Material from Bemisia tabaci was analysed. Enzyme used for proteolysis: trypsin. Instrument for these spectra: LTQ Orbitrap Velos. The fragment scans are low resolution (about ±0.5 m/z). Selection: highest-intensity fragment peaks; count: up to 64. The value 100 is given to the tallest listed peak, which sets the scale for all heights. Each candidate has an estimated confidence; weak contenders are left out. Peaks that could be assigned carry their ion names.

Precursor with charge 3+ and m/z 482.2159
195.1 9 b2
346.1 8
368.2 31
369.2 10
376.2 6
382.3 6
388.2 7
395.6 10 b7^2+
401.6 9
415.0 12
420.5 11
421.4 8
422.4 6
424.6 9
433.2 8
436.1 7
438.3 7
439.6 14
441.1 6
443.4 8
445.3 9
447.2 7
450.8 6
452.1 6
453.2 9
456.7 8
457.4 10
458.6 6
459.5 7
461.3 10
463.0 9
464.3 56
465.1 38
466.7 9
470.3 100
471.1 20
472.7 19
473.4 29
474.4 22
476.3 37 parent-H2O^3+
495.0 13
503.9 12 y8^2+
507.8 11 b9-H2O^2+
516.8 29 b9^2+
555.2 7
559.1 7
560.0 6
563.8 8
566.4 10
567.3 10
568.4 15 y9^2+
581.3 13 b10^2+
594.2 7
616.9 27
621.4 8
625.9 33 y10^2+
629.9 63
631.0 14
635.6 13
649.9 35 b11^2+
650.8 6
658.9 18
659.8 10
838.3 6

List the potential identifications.
GHDEHRGQDEHK
Est. probability: 0.99

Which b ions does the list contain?
b2, b7, b9, b10 and b11.